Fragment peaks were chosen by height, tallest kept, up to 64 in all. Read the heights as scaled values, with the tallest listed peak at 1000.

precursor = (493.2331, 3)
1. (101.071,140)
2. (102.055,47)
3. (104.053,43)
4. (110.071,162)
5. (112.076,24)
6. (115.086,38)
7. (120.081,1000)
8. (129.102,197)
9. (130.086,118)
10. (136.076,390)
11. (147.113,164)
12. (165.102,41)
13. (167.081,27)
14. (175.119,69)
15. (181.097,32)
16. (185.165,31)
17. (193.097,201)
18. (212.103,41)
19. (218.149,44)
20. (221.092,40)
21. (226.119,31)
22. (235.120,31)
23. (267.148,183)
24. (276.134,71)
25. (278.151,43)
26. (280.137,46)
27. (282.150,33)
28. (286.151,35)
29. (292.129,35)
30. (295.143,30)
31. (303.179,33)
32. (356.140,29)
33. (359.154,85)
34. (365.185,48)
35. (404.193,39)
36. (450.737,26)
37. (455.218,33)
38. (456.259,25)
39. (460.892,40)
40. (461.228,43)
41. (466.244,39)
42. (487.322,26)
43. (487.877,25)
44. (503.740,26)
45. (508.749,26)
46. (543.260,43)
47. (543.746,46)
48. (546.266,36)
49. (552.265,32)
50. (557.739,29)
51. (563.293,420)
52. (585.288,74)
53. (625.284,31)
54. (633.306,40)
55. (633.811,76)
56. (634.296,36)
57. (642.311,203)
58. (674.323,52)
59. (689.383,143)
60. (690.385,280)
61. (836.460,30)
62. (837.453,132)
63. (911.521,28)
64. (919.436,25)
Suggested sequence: GYFQQYQPYQR
Certainty: high
Mods: none
Elemental formula: C69H92N18O19
Calculated monoisotopic mass: 1476.6786 Da
Mass error: -0.8 ppm
Intensity explained: 47%
Backbone bonds with an ion: 5 of 10
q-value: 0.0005
Measured neutral mass: 1476.677 Da
Ion assignments: 101.071 imm Q | 120.081 imm F | 136.076 imm Y | 175.119 y1 | 193.097 a2 | 221.092 b2 | 226.119 int QP | 276.134 int FQ | 282.150 y4++ | 286.151 y2-NH3 | 292.129 int QY | 303.179 y2 | 404.193 int FQQ | 466.244 y3 | 546.266 y4-NH3 | 563.293 y4 | 674.323 y5-NH3

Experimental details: Digestion was done with trypsin. Data acquired on Orbitrap Exploris 480.